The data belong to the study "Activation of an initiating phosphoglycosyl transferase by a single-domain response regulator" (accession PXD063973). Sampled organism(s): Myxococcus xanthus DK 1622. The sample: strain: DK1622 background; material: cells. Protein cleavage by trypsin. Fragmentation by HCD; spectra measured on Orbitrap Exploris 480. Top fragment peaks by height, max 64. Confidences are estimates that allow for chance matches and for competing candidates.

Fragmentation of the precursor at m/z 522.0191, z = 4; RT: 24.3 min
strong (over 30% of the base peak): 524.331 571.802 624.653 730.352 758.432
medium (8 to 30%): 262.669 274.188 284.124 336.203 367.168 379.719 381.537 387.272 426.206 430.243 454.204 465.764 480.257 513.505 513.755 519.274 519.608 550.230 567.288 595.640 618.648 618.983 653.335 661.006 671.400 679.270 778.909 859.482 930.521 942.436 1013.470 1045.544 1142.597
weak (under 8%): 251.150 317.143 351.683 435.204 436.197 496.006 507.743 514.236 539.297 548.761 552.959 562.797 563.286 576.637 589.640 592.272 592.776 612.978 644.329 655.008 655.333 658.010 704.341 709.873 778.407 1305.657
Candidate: NVSGATHLYPDATSFHLVR
Posterior probability: 0.99
Close rivals: none close
Modified residues: none | Elemental formula: C93H141N27O28 | Share of listed intensity explained: 67% | Protein match: Histidinol-phosphate aminotransferase (hisC, Q1D556) | Species: Myxococcus xanthus | Residues the ladder does not order: N1-V2, V18-R19
Peak labels: int(HL) = 251.150 | y4++ = 262.669 | y2 = 274.188 | b3-NH3 = 284.124 | y5++ = 336.203 | y6++ = 379.719 | y10+++ = 381.537 | y3 = 387.272 | y7++ = 430.243 | y8++ = 465.764 | y13+++ = 519.274 | y13+++ 13C = 519.608 | y4 = 524.331 | y14+++ = 552.959 | y10-H2O++ = 562.797 | y10-NH3++ = 563.286 | y10++ = 571.802 | y15+++ = 576.637 | y16+++ = 595.640 | y17+++ = 624.653 | y11-H2O++ = 644.329 | y11++ = 653.335 | y5 = 671.400 | y12++ = 709.873 | y6 = 758.432 | y13++ = 778.407 | y13++ 13C = 778.909 | y7 = 859.482 | y8 = 930.521 | y9 = 1045.544 | y10 = 1142.597 | y11 = 1305.657
Probably co-isolated: ASAHIPELKAEWAEDMER (4+, m/z 521.50): y3 = 435.204 | b5 = 480.257 | y4 = 550.230 | y5 = 679.270